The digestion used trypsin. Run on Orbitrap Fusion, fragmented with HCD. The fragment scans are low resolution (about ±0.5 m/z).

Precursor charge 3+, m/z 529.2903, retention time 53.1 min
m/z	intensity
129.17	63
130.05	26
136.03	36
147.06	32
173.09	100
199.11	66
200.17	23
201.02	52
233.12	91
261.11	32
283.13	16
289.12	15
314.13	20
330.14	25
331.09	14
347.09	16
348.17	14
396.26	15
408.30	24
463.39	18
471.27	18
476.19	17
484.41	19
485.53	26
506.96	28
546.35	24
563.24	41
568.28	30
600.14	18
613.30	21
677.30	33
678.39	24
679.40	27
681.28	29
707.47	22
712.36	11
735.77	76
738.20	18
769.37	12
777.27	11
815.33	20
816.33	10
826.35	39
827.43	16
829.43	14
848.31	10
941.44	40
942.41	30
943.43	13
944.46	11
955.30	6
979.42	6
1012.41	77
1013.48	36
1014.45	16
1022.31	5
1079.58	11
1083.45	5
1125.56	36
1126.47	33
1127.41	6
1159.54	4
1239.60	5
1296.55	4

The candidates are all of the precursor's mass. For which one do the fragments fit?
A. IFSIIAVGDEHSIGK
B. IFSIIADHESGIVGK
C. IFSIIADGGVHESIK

Which one? C, IFSIIADGGVHESIK. b and y ions matched in the spectrum: 9 for A, 10 for B and 16 for C.

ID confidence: almost certain, 99%
Annotation: y1 = 147.06; y3 = 347.09; y4 = 476.19; y5 = 613.30; y6 = 712.36; y7 = 769.37; y8 = 826.35; y9 = 941.44; y9^2 = 471.27; y10 = 1012.41; y10^2 = 506.96; y11 = 1125.56; y11^2 = 563.24; b2 = 261.11; b12 = 1239.60; a2 = 233.12; a5 = 546.35; b3-H2O or y3-NH3 = 330.14; y8+i = 827.43; y9+i = 942.41; y10+i = 1013.48